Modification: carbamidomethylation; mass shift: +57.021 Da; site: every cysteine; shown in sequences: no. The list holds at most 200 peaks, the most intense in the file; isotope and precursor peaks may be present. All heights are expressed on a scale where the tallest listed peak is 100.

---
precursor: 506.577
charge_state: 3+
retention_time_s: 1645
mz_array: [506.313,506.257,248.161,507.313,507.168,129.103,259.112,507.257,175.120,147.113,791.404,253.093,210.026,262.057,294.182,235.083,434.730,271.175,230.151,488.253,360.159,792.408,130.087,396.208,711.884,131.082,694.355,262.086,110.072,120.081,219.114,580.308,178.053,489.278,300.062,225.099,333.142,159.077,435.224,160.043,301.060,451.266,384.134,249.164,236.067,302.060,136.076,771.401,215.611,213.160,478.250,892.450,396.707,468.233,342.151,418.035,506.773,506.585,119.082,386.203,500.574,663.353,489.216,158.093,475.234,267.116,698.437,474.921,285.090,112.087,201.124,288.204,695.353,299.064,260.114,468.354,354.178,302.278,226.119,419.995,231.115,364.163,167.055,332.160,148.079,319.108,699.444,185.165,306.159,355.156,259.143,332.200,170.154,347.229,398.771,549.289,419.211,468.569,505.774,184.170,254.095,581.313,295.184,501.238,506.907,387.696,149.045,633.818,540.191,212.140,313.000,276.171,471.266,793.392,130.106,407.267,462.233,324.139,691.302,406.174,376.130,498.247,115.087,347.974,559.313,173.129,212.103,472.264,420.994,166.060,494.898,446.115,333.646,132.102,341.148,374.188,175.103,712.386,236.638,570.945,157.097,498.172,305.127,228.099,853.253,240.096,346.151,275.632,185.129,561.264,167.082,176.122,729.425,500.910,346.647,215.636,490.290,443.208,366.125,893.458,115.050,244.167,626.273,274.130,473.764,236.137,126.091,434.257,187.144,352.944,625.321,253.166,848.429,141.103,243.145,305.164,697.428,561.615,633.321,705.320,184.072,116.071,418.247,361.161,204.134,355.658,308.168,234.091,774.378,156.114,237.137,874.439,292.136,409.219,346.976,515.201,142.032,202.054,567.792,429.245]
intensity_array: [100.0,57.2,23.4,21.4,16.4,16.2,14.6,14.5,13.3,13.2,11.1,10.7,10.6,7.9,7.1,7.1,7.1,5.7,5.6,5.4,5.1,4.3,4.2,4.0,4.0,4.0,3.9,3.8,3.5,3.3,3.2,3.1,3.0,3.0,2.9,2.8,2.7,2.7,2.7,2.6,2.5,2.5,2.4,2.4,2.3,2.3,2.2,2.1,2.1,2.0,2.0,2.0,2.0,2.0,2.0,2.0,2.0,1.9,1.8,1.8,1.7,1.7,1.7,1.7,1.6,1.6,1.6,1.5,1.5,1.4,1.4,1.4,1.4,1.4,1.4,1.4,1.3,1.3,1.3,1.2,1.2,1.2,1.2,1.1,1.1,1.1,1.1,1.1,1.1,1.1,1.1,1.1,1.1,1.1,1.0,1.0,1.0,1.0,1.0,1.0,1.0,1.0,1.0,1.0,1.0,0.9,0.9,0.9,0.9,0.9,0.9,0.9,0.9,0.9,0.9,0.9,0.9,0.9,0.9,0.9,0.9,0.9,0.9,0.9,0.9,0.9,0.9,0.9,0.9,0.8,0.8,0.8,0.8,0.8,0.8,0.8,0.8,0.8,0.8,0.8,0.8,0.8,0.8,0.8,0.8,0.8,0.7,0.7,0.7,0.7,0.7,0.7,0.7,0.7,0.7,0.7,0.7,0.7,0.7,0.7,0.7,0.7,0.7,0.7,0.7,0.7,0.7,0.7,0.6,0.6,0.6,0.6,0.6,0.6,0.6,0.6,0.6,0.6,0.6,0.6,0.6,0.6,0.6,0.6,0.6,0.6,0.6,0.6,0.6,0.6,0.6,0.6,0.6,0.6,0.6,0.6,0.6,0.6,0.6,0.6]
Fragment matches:
175.120 → y1 +R
288.204 → y2 +I
451.266 → y3 +Y
580.308 → y4 +E
694.355 → y5 +N
791.404 → y6 +P
396.208 → y6²⁺
892.450 → y7 +T
633.321 → y10²⁺ +MNK
468.233 → y11³⁺ +H
253.093 → b2 +DH
384.134 → b3 +M
498.172 → b4 +N
626.273 → b5 +K
364.163 → b6²⁺ +T
158.093 → y1-NH3
271.175 → y2-NH3
774.378 → y6-NH3
387.696 → y6-NH3²⁺
874.439 → y7-H2O
235.083 → b2-H2O
366.125 → b3-H2O
305.127 → b5-NH3²⁺
355.156 → b6-H2O²⁺
225.099 → a2
500.574 → prec-H2O³⁺
341.148 → internal PNE
374.188 → internal MNK
475.234 → internal MNKT
110.072 → immonium H
112.087 → immonium R-NH3
136.076 → immonium Y
176.122 → y1+i
254.095 → b2+i
355.658 → b6-H2O²⁺+i
396.707 → y6²⁺+i
468.569 → y11³⁺+i
500.910 → prec-H2O³⁺+i
581.313 → y4+i
633.818 → y10²⁺+i
695.353 → y5+i
792.408 → y6+i
893.458 → y7+i
Interpretation: DHMNKTPNEYIR (0.99)
Modifications: none | Molecular formula: C64H100N20O21S | Monoisotopic mass: 1516.7093 Da | Explained intensity: 18% | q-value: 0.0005 | Source protein: Elongation factor 3 (Esi_0003_0273, D7FW62) | Protein positions: 744-755 | Species: Ectocarpus siliculosus | Observed mass: 1516.709 Da | Termini: one end was not made by the enzyme

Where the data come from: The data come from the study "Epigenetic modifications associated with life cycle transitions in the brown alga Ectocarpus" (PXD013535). The sample material stems from Ectocarpus siliculosus. Protease for the digest: trypsin. Measured on Q Exactive HF-X (HCD).